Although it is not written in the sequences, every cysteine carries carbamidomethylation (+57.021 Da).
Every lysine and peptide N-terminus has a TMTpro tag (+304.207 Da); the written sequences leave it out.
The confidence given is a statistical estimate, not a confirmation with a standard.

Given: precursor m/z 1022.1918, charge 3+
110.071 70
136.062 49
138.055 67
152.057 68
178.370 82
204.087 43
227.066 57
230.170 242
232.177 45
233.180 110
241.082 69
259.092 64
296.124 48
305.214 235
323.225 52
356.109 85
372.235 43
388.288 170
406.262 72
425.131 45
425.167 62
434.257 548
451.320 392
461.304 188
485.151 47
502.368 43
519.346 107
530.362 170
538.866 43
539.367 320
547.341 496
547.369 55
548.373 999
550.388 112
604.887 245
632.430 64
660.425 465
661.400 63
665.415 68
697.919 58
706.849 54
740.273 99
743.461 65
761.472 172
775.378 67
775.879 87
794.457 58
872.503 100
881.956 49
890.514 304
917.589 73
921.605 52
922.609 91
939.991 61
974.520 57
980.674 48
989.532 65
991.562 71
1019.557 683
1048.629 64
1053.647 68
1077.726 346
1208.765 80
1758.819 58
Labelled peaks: EE-H2O internal = 241.082, EE internal = 259.092, cleaved tag = 305.214, a1 = 406.262, b1 = 434.257, y1 = 451.320, a2 = 519.346, y2-H2O = 530.362, y4 2+ = 539.367, b2 = 547.341, y2 = 548.373, y5 2+ = 604.887, a3 = 632.430, b3 = 660.425, MPK internal = 661.400, y7 2+ = 697.919, b4-H2O = 743.461, b4 = 761.472, b5-H2O = 872.503, b5 = 890.514, y12-H3PO4 2+ = 974.520, y3 = 980.674, prec-H3PO4 3+ = 989.532, a6 = 991.562, b6 = 1019.557, y4 = 1077.726, y5 = 1208.765, b13-H3PO4 = 1758.819
Best candidate: EIITEEPS(ph)EEEADMPKPK (prob. 0.99)
Mods: phosphorylation on S8; Monoisotopic mass: 3063.5545 Da; Precursor error: -0.3 ppm; Explained intensity: 70%; Bonds covered: 12 of 17; Measured neutral mass: 3063.554 Da

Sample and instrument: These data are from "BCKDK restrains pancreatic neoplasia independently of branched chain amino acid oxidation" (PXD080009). The sample material stems from Mus musculus. Recorded for this sample: material: pancreas tissue; extract: phosphopeptide enrichment (Fe-NTA). The peptides result from digestion with trypsin. Instrument: Orbitrap Fusion Lumos, HCD.